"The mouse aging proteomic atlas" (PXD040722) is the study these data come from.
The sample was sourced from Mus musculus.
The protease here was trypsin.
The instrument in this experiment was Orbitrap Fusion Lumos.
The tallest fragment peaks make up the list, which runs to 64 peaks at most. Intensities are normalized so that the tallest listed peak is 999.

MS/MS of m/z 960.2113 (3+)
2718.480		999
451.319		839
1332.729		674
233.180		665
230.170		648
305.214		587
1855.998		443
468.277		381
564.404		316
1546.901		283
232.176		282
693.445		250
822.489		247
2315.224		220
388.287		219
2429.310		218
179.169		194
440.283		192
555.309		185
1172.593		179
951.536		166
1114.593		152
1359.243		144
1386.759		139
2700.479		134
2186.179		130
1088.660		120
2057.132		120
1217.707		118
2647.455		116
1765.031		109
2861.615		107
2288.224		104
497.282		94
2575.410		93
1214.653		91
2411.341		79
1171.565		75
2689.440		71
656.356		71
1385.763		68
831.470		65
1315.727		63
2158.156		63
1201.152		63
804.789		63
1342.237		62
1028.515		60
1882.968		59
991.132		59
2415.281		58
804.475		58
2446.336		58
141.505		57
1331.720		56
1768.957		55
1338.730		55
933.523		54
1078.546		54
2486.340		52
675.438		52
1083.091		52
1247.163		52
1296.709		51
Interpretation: (tmtpro)-YSTK(tmtpro)EDK(tmtpro)YEEEIK(tmtpro) [0.99]
Elemental formula: C105[13C]28H212N20[15N]8O40; Bond coverage: 12 of 12; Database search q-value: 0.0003; From protein: Tropomyosin beta chain (Tpm2, P58774); Protein positions: 214-226; Organism: Mus musculus; Order not fixed by the main ion series: none
Fragment annotation:
  305.214 intact tag
  440.283 a(1)
  451.319 y(1)
  468.277 b(1)
  555.309 b(2)
  564.404 y(2)
  656.356 b(3)
  675.438 y(3)-H2O
  693.445 y(3)
  804.475 y(4)-H2O
  822.489 y(4)
  831.470 y(8)^2
  933.523 y(5)-H2O
  951.536 y(5)
  1088.660 b(4)
  1114.593 y(6)
  1214.653 b(12)^2
  1217.707 b(5)
  1332.729 b(6)
  1546.901 y(7)
  1765.031 b(7)
  2057.132 b(9)
  2186.179 b(10)
  2315.224 b(11)
  2411.341 y(12)